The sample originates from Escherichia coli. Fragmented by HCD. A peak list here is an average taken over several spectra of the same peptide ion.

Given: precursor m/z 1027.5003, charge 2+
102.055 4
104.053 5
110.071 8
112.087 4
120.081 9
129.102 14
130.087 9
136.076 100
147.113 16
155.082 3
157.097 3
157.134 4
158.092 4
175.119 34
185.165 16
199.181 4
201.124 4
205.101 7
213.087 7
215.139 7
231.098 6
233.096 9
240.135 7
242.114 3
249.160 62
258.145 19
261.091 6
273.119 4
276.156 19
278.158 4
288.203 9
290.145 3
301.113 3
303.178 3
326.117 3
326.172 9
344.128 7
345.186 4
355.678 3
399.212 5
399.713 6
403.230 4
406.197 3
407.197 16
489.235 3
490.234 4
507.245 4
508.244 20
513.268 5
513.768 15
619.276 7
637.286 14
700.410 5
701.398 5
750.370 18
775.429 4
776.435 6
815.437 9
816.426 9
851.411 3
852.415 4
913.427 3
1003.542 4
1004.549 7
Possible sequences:
* AAPEITREC(cam)LYIETMEK (high, 99%)
PTMs: carbamidomethylation on C9
Intensity explained: 54%
Cleavages seen: 9 of 16
Residues whose order the peaks leave open: A1-P3, E4-C9
Ions assigned: 102.055 is immonium E | 104.053 is immonium M | 112.087 is immonium R-NH3 | 129.102 is y1-H2O | 130.087 is y1-NH3 | 136.076 is immonium Y | 147.113 is y1 | 205.101 is internal TM-CO | 213.087 is internal ET-H2O | 215.139 is internal IT | 231.098 is internal ET | 233.096 is internal TM | 240.135 is b3 | 258.145 is y2-H2O | 261.091 is internal ME | 276.156 is y2 | 406.197 is internal YIE | 407.197 is y3 | 490.234 is y4-H2O | 507.245 is internal YIET | 508.244 is y4 | 513.768 is y8(2+) | 619.276 is y5-H2O | 637.286 is y5 | 750.370 is y6 | 913.427 is y7